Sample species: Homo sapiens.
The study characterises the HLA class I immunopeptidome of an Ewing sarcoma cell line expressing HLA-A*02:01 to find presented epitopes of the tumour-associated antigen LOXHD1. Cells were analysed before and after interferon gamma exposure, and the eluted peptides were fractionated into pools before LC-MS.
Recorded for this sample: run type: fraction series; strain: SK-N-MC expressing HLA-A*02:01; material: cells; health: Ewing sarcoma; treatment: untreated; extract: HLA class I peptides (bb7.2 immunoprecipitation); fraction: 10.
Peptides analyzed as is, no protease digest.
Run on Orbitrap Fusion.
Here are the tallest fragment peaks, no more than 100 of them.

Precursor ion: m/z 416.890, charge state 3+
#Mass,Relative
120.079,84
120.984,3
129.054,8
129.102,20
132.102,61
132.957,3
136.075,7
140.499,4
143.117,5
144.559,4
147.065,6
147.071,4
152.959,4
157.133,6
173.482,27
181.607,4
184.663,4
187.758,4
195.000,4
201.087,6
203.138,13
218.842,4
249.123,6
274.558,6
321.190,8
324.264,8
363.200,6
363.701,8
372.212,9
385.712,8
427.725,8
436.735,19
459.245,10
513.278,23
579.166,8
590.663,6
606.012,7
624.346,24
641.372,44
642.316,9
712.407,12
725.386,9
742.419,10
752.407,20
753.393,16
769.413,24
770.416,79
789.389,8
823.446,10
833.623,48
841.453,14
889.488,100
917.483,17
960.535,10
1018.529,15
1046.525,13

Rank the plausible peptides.
1. KQRIDEFEAL (99%)

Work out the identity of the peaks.
120.08 b2-H2O^2
132.10 y1
201.09 EA internal
203.14 y2
321.19 b5^2
385.71 b6^2
459.25 b7^2
513.28 QRID internal
624.35 b5-NH3
641.37 b5
742.42 a6
752.41 b6-H2O
753.39 b6-NH3
770.42 b6
889.49 a7
917.48 b7
1018.53 a8
1046.53 b8

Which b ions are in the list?
b5, b6, b7 and b8.

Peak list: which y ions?
y1 and y2.

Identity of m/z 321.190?
m/z 321.190 represents b5^2, namely the first 5 residues (KQRID), charge 2+.

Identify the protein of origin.
Ezrin (EZR, P15311), residues 577 to 586.